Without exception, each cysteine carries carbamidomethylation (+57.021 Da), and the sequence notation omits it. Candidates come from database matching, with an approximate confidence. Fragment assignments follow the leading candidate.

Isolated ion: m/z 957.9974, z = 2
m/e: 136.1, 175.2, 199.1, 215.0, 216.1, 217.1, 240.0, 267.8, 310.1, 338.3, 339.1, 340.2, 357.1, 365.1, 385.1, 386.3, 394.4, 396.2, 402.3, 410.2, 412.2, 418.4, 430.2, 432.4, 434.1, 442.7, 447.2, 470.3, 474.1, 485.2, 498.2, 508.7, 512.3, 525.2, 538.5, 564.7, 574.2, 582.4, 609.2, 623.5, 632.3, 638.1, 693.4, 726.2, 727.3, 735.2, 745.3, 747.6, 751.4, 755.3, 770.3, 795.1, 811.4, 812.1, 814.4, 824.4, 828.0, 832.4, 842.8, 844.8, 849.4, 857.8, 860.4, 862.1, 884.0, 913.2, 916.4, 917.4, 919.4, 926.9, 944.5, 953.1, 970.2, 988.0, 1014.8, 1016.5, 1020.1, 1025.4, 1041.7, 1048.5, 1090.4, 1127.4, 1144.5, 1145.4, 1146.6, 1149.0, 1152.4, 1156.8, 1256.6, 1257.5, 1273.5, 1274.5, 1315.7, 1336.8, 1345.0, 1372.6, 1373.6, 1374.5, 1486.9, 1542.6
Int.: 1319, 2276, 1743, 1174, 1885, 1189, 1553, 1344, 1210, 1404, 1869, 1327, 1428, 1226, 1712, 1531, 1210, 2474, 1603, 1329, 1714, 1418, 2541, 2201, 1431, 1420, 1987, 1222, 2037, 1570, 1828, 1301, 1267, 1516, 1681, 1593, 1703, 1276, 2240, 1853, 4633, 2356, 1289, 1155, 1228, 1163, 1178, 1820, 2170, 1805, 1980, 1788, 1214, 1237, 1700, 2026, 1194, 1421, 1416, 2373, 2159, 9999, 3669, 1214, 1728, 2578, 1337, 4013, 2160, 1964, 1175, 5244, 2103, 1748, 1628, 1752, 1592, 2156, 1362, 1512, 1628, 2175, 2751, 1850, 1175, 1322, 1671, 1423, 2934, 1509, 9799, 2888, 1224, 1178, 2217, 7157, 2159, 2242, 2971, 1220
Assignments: y1 175.2 | y5 632.3 | y7 860.4 | y8 917.4 | y9 1016.5 | y9++ 508.7 | y10 1144.5 | y11 1273.5 | y12 1372.6 | b2 215.0 | b4 430.2 | b4-H2O 412.2 | b5-H2O 525.2 | y10 13C 1145.4 | y11 13C 1274.5 | y12 13C 1373.6
Proposed sequence: LTNTLVEQVGNNSQEIR 99%
PTMs: none
Error: -0.2 ppm
Explained intensity: 25%
Bonds covered: 10 of 16
Protein match: MotA/TolQ/ExbB proton channel domain-containing protein (Tery_1706, Q114V3)
Position in protein: 493-509
Protein's organism: Trichodesmium erythraeum
Neutral mass: 1913.980 Da

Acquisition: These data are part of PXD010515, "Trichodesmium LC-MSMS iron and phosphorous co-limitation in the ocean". organism=Trichodesmium erythraeum IMS101. Conditions of this sample: strain: IMS101. Protein cleavage by trypsin. For these measurements the instrument was Orbitrap Fusion. Fragments were measured at unit resolution, so match them within 0.5 m/z.